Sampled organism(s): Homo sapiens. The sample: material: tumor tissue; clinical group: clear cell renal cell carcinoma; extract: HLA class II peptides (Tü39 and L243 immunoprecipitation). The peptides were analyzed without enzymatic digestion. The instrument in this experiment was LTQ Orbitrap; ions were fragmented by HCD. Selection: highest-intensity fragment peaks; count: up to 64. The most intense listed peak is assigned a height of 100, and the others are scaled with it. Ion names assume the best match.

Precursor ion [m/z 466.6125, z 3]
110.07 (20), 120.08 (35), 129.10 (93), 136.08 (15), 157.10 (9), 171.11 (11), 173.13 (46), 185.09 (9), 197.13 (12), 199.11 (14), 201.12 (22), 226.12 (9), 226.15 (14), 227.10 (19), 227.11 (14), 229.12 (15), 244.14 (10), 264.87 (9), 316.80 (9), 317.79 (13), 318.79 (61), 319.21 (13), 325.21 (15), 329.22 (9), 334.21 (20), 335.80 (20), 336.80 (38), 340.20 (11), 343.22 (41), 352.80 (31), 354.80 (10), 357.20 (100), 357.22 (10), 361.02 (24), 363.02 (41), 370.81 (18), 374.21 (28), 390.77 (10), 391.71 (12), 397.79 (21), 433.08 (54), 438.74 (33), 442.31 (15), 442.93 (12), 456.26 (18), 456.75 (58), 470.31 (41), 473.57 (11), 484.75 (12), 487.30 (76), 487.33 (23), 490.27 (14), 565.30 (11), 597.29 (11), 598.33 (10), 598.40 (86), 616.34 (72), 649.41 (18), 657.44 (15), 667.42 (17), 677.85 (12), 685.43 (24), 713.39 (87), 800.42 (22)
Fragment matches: 374.21 (y3) | 487.30 (y4) | 616.34 (y5) | 713.39 (y6) | 357.20 (y6++) | 800.42 (y7) | 244.14 (b2) | 357.22 (b3) | 470.31 (b4) | 598.40 (b5) | 685.43 (b6) | 343.22 (b6++) | 598.33 (y5-H2O) | 391.71 (y7-H2O++) | 227.11 (b2-NH3) | 340.20 (b3-NH3) | 667.42 (b6-H2O) | 334.21 (b6-H2O++) | 442.31 (a4) | 657.44 (a6) | 157.10 (internal-SP-CO) | 185.09 (internal-SP) | 199.11 (internal-PE-CO) | 227.10 (internal-PE)
Peptide: SRILKSPEIQRA (almost certain)
Mods: none
Molecular formula: C60H108N20O18
Monoisotopic mass: 1396.8150 Da
Error: +0.4 ppm
Bonds covered: 8 of 11
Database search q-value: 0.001
Organism: Homo sapiens
Measured neutral mass: 1396.816 Da
Residues the ladder does not order: S1-R2, Q10-A12